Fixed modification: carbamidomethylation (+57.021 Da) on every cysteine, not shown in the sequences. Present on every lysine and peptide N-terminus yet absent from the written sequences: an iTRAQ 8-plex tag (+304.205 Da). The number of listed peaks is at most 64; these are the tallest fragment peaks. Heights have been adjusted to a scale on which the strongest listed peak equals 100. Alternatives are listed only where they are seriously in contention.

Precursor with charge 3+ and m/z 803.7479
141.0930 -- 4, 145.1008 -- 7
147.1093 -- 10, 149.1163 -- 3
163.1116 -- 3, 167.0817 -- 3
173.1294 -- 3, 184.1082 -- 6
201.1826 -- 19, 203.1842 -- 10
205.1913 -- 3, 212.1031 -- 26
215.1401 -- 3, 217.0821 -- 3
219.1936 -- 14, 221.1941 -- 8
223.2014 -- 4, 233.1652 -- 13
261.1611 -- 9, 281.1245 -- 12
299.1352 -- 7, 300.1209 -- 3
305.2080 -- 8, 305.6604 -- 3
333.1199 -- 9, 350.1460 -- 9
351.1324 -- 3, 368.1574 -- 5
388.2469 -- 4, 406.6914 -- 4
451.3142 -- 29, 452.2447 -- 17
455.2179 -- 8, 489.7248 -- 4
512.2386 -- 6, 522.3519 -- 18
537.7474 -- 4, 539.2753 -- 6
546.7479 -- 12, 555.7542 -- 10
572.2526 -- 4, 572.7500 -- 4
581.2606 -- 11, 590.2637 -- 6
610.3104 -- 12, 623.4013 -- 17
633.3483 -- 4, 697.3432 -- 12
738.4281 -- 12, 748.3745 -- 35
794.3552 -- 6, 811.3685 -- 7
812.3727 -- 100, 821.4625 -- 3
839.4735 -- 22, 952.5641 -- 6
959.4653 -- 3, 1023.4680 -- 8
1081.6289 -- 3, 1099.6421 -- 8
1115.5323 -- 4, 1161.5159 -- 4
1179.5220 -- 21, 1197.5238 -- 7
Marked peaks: 451.3142: y1 | 522.3519: y2 | 623.4013: y3 | 738.4281: y4 | 839.4735: y5 | 952.5641: y6 | 1099.6421: y7 | 452.2447: b1 | 539.2753: b2 | 610.3104: b3 | 697.3432: b4 | 812.3727: b5 | 1023.4680: b7 | 1197.5238: b9 | 821.4625: y5-H2O | 1081.6289: y7-H2O | 633.3483: b4-CH4SO | 748.3745: b5-CH4SO | 794.3552: b5-H2O | 959.4653: b7-CH4SO | 1179.5220: b9-H2O | 184.1082: internal-PN-CO | 212.1031: internal-PN | 217.0821: internal-TD | 281.1245: internal-PNS-H2O | 299.1352: internal-PNS
Likeliest peptide: M[Oxidation]SASDPNSSIFLTDTAK
Estimated probability: 0.99
Other possibilities: none in contention
Theoretical neutral mass: 2408.2355 Da
Error: -5.6 ppm
Matched intensity: 62%
Cleavages seen: 14 of 16
Observed mass: 2408.222 Da
Order not shown by the fragments: P6-N7

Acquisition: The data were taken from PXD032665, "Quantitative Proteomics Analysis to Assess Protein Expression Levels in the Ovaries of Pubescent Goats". Sample from Capra hircus. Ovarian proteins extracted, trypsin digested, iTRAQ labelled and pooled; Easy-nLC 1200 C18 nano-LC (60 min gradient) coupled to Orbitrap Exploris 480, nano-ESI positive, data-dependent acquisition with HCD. Conditions of this sample: strain: Anhui white goat; material: ovary; itraq mix: prepubertal and pubertal ovaries. Proteolysis: trypsin.